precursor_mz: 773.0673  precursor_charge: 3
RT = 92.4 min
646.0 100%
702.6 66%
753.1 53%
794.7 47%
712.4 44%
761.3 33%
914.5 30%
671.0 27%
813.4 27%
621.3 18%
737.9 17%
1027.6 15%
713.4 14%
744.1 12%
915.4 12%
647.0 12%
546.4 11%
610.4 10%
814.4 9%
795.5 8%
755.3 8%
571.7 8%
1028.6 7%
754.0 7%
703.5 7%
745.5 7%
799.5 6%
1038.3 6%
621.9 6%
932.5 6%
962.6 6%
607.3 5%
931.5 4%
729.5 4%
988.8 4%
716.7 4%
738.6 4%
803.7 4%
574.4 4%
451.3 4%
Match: (tmtpro)-ALYFYEQAITTPAMAVSH
Posterior probability: 0.90
Mods: a TMTpro tag on the N-terminus
Molecular formula: C101[13C]7H162N22[15N]2O30S
Precursor mass error: +0.7 ppm
Intensity explained: 72%
Cleavages seen: 10 of 17
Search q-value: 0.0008
Source protein: COP9 signalosome complex subunit 3 (COPS3, Q9UNS2)
Position in protein: 201-218
Organism: Homo sapiens
Precursor neutral mass: 2316.180 Da
Cleavage: one end was not made by the enzyme
Order taken from the database: A1-F4, P12-A15, S17-H18
Assigned peaks: [(546.4, "b6++"), (610.4, "b7++"), (646.0, "b8++"), (702.6, "b9++"), (712.4, "y7"), (713.4, "y7 isotope"), (744.1, "b10-H2O++"), (753.1, "b10++"), (794.7, "b11-H2O++"), (799.5, "b4"), (803.7, "b11++"), (813.4, "y8"), (814.4, "y8 isotope"), (914.5, "y9"), (915.4, "y9 isotope"), (962.6, "b5"), (988.8, "b15++"), (1027.6, "y10"), (1028.6, "y10 isotope"), (1038.3, "b16++")]

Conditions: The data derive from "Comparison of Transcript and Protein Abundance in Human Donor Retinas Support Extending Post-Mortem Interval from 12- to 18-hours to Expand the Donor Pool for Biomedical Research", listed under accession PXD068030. Organism(s): Homo sapiens. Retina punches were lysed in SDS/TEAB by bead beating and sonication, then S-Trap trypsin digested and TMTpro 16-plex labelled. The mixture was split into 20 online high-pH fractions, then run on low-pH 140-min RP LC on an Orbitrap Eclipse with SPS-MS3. Sample conditions: material: retina (macular punch inferior to fovea); mixed in multiplex: post-mortem interval 12 h and 18 h, 7 donors; fraction: high pH fraction 30% acetonitrile. The protein sample was treated with trypsin for digestion. Run on Orbitrap Eclipse, fragmented with CID. Fragment m/z values are accurate only to about 0.5.